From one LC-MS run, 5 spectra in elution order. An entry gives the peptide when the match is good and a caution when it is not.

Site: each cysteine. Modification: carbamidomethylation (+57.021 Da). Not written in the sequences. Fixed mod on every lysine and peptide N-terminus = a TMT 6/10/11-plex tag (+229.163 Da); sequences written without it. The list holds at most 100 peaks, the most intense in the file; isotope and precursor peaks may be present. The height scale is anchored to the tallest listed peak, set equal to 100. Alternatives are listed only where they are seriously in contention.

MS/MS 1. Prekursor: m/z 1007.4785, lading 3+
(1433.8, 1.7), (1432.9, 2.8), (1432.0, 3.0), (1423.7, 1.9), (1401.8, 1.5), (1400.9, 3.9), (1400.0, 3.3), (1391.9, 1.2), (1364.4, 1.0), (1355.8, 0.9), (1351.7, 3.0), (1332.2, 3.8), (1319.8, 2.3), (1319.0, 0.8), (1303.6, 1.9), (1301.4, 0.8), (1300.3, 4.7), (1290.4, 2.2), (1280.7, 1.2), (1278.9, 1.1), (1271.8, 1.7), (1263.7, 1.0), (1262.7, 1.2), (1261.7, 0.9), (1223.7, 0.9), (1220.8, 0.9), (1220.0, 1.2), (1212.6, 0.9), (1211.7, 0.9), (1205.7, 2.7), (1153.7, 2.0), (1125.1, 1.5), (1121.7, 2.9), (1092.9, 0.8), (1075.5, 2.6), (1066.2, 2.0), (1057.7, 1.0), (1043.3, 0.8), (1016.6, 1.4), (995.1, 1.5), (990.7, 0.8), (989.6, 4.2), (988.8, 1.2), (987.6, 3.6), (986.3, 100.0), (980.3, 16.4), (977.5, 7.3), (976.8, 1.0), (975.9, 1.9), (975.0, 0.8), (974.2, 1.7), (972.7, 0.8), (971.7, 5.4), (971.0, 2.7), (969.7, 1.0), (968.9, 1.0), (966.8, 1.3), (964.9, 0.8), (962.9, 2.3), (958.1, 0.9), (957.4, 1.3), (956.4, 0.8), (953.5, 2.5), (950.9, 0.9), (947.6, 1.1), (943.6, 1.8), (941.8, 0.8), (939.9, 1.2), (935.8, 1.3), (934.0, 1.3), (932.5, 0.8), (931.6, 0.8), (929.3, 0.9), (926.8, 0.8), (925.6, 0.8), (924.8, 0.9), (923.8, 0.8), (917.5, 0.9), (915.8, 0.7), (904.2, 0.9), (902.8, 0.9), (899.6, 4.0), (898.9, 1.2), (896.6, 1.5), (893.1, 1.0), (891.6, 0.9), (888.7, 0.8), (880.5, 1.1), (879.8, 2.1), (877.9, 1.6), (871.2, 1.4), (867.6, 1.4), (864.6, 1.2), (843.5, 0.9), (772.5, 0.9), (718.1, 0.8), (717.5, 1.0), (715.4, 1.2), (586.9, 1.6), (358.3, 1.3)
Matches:
* QGPSGSSGERGPP(+15.99)GPM(+15.99)GPP(+15.99)GLAGPP(+15.99)GESGR - 15%
* QGPSGSSGERGP(+15.99)P(+15.99)GPMGPP(+15.99)GLAGPP(+15.99)GESGR - 5%
* QGPSGSSGERGPP(+15.99)GP(+15.99)MGPP(+15.99)GLAGPP(+15.99)GESGR - 5%
Positional isomers that this scan does not fully resolve.
Assignments under the best match: b(17)^2 at 899.6; b(23)^2 at 1153.7; y(13)-H2O at 1205.7; y(29)^2 at 1332.2; b(27)^2 at 1351.7

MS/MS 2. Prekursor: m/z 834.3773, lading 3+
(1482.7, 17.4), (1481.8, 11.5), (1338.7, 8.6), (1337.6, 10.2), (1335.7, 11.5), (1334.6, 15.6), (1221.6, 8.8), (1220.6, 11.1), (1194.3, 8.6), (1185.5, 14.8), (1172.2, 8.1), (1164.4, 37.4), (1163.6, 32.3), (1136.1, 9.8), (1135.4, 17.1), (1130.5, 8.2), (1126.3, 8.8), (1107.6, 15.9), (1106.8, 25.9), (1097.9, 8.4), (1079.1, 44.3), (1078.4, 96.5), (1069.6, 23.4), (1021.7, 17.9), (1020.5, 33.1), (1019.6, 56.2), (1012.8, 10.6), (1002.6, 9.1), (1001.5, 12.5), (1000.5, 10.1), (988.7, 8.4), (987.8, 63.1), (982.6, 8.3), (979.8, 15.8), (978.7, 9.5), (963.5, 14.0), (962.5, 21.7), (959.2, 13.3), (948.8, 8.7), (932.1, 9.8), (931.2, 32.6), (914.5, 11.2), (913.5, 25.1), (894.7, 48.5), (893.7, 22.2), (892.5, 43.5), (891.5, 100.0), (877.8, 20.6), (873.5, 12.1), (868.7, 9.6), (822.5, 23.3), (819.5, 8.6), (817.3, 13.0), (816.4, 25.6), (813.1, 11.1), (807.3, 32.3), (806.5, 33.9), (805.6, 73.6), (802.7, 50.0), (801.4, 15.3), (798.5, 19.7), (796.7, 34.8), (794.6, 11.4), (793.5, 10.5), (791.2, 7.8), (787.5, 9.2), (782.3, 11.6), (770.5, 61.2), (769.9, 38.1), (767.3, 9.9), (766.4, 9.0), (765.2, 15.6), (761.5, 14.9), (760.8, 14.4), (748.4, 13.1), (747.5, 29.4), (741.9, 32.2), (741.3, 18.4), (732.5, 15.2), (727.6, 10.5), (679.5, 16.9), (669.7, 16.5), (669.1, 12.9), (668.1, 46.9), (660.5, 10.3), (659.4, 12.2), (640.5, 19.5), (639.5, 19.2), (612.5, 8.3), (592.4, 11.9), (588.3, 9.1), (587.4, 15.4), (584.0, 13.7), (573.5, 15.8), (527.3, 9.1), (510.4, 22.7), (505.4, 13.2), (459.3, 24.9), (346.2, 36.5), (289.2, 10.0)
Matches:
* FQSSSM(+15.99)SYGGGFGAGSCQLGGGR via the M+1 peak - 99%
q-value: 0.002
Residues the ladder does not order: F1-Q2, S5-M6, G15-S16, G21-R23
Assignments: y(3) at 289.2; y(4) at 346.2; y(5) at 459.3; b(2) at 505.4; y(11)^2 at 510.4; y(12)^2 at 584.0; y(6) at 587.4; b(3) at 592.4; y(13)^2 at 612.5; b(11)^2 at 668.1; b(4) at 679.5; b(12)-H2O^2 at 732.5; b(12)^2 at 741.3; y(7) at 747.5; b(13)^2 at 769.9; y(17)^2 at 794.6; b(14)^2 at 805.6; y(8)-H2O at 816.4; y(8)-H2O isotope at 817.3; y(9)-H2O at 873.5; y(9) at 891.5; y(9) isotope at 892.5; b(6) at 913.5; b(6) isotope at 914.5; y(10) at 962.5; y(10) isotope at 963.5; b(7) at 1000.5; y(11) at 1019.6; y(11) isotope at 1020.5; b(19)^2 at 1078.4; b(8) or b(22)^2 at 1163.6; b(9) at 1220.6; b(9) isotope at 1221.6; b(11) at 1334.6; b(11) isotope at 1335.7; y(15) at 1337.6; y(15) isotope at 1338.7; b(12) at 1481.8

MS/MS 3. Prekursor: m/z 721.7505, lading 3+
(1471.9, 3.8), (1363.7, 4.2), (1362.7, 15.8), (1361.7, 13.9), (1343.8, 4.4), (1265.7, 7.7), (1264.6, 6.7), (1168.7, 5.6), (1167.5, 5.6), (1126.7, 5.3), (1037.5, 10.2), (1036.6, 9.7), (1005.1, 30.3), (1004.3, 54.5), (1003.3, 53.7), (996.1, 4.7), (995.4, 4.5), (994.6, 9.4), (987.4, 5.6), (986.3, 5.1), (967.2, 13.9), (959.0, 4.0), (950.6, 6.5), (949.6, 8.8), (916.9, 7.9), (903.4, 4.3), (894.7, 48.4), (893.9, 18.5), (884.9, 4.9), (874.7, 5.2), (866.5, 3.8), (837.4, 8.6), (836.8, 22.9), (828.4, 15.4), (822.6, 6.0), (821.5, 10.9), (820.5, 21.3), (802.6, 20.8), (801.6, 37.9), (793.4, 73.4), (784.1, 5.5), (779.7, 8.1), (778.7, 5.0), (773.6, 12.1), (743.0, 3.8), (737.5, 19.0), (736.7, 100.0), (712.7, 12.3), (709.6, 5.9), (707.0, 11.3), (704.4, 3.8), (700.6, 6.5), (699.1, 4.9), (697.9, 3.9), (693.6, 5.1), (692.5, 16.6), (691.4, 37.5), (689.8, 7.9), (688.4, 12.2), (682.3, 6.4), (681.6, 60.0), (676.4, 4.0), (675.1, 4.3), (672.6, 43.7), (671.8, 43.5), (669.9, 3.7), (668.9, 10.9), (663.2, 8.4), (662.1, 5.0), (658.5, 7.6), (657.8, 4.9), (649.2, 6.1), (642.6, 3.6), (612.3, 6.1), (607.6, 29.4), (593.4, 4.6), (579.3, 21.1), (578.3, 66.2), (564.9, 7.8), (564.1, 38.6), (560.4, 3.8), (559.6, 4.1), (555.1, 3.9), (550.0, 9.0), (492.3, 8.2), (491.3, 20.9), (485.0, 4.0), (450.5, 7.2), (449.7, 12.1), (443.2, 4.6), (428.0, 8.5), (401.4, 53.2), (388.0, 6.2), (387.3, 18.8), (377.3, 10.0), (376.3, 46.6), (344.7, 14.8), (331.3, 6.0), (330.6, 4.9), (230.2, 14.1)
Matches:
* TKLPPMSEELSDK via the M+1 peak - 99%
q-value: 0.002
Residues the ladder does not order: none
Assignments: b(1) at 331.3; b(2)^2 at 344.7; y(1) at 376.3; y(1) isotope at 377.3; b(3)^2 at 401.4; b(4)^2 at 449.7; y(2) at 491.3; y(2) isotope at 492.3; b(6)^2 at 564.1; y(3) at 578.3; y(3) isotope at 579.3; b(7)^2 at 607.6; b(8)^2 at 671.8; y(10)^2 at 681.6; b(2) at 688.4; y(4) at 691.4; y(4) isotope at 692.5; b(9)^2 at 736.7; a(3) at 773.6; b(10)^2 at 793.4; b(3) at 801.6; b(3) isotope at 802.6; y(5) at 820.5; y(5) isotope at 821.5; b(11)^2 at 836.8; b(12)^2 at 893.9; y(6) at 949.6; y(6) isotope at 950.6; y(7) at 1036.6; b(6) at 1126.7; y(8) at 1167.5; y(9) at 1264.6; y(10) at 1361.7; b(9) at 1471.9

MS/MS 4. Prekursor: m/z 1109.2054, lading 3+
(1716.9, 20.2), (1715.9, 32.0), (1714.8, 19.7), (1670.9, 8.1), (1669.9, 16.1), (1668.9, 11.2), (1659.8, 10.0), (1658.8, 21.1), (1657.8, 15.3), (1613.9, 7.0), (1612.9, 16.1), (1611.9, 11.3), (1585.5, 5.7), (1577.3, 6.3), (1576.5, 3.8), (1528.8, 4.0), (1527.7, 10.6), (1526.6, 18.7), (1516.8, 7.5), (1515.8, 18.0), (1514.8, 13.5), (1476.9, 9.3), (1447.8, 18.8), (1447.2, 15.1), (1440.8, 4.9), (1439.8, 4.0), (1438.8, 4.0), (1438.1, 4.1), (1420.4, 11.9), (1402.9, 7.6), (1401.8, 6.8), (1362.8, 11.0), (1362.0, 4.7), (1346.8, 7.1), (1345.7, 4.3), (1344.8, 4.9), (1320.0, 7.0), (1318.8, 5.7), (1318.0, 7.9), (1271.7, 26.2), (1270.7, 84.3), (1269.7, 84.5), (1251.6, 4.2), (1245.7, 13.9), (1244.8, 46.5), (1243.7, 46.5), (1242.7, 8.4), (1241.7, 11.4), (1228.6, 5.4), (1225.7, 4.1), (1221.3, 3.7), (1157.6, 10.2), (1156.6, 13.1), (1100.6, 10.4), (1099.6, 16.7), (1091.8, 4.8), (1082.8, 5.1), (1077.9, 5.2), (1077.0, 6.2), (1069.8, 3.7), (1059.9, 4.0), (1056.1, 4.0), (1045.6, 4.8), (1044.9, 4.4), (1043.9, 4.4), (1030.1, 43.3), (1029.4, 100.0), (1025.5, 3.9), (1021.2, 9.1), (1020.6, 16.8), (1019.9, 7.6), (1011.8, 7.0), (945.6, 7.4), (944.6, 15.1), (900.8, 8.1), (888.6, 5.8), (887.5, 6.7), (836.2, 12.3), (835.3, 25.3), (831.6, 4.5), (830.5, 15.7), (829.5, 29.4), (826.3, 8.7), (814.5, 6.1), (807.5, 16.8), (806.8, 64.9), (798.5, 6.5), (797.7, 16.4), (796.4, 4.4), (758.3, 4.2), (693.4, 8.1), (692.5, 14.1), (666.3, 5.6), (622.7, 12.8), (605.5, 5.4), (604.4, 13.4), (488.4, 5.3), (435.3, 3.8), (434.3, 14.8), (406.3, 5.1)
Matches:
* GFP(+15.99)GP(+15.99)P(+15.99)GPDGLP(+15.99)GSMGPP(+15.99)GTP(+15.99)SVDHGFLVTR - 55%
* GFP(+15.99)GPP(+15.99)GP(+15.99)DGLP(+15.99)GSMGPP(+15.99)GTP(+15.99)SVDHGFLVTR - 15%
Positional isomers that this scan does not fully resolve.
Assignments under the best match: a(2) at 406.3; b(2) at 434.3; b(2) isotope at 435.3; y(4) at 488.4; b(4) at 604.4; b(4) isotope at 605.5; y(11)^2 at 622.7; y(6) at 692.5; y(6) isotope at 693.4; y(15)^2 at 806.8; y(7) at 829.5; y(16)^2 at 835.3; b(7) at 887.5; y(17)^2 at 900.8; y(8) at 944.6; y(8) isotope at 945.6; y(9)-H2O at 1025.5; y(20)^2 at 1029.4; b(9) at 1099.6; b(9) isotope at 1100.6; b(10) at 1156.6; b(10) isotope at 1157.6; y(11)-H2O at 1225.7; a(11) at 1241.7; y(11) at 1243.7; b(11)-H2O at 1251.6; b(11) at 1269.7; b(11) isotope at 1270.7; y(12) at 1344.8; y(12) isotope at 1345.7; y(13) at 1401.8; y(29)^2 at 1447.2; y(14) at 1514.8; b(30)^2 at 1576.5; y(15) at 1611.9; b(15) at 1657.8; y(16) at 1668.9; b(16) at 1714.8

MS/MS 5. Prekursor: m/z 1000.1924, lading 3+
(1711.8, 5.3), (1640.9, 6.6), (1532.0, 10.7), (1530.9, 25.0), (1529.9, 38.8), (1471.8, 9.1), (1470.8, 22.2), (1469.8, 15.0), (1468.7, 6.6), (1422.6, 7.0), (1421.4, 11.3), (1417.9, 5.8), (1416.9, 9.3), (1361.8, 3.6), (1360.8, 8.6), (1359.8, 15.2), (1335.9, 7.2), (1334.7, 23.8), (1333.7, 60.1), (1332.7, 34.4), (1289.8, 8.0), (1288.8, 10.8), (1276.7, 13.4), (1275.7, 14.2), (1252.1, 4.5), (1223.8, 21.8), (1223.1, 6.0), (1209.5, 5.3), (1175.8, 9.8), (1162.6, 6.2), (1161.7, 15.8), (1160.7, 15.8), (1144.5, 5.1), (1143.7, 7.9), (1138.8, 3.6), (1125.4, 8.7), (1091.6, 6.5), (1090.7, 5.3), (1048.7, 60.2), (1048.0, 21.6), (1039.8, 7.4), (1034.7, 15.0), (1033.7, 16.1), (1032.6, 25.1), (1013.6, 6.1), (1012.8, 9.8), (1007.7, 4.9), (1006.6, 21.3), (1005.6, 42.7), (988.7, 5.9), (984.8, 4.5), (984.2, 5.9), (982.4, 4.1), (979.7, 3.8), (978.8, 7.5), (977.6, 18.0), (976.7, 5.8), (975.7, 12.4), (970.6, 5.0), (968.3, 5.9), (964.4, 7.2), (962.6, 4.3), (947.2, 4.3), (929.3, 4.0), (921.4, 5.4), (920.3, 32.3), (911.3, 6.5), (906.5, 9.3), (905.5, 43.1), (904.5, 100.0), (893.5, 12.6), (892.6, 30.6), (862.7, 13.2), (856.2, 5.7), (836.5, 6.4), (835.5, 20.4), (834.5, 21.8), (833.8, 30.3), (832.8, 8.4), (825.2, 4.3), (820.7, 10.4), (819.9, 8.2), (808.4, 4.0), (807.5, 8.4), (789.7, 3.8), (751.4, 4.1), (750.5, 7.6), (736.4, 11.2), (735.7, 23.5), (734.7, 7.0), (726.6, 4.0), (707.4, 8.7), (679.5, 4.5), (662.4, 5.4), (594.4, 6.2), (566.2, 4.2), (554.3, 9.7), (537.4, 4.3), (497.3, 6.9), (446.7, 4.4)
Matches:
* GYSGLQGLP(+15.99)GLAGLHGDQGAPGPVGPAGPR - 75%
Assignments: y(5) at 497.3; y(6) at 554.3; b(4) at 594.4; b(5) at 707.4; y(16)^2 at 735.7; y(8) at 750.5; y(8) isotope at 751.4; y(9) at 807.5; y(9) isotope at 808.4; y(18)^2 at 820.7; b(15)^2 at 833.8; b(16)^2 at 862.7; b(7) at 892.6; b(7) isotope at 893.5; y(10) at 904.5; y(10) isotope at 905.5; b(17)^2 at 920.3; y(11) at 975.7; y(11) isotope at 976.7; a(8) at 977.6; b(18)^2 at 984.2; b(8) at 1005.6; b(8) isotope at 1006.6; b(19)^2 at 1012.8; y(12) at 1032.6; y(12) isotope at 1033.7; b(20)^2 at 1048.0; b(22)^2 at 1125.4; y(13)-NH3 at 1143.7; y(13)-NH3 isotope at 1144.5; y(13) at 1160.7; b(10) at 1175.8; b(11) at 1288.8; b(11) isotope at 1289.8; y(15) at 1332.7; b(12) at 1359.8; b(12) isotope at 1360.8; b(13) at 1416.9; b(13) isotope at 1417.9; y(16) at 1469.8; b(14) at 1529.9; b(14) isotope at 1530.9

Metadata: Source species: Mus musculus. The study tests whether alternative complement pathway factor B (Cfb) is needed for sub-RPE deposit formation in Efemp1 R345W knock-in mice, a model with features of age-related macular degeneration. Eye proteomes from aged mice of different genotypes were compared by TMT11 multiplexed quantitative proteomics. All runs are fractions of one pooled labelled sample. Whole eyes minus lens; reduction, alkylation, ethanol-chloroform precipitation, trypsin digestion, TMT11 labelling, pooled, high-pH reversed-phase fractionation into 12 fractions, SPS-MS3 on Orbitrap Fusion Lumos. Digestion: trypsin. Which instrument and fragmentation? Orbitrap Fusion Lumos and CID. MS2 resolution: low (0.5 m/z tolerance).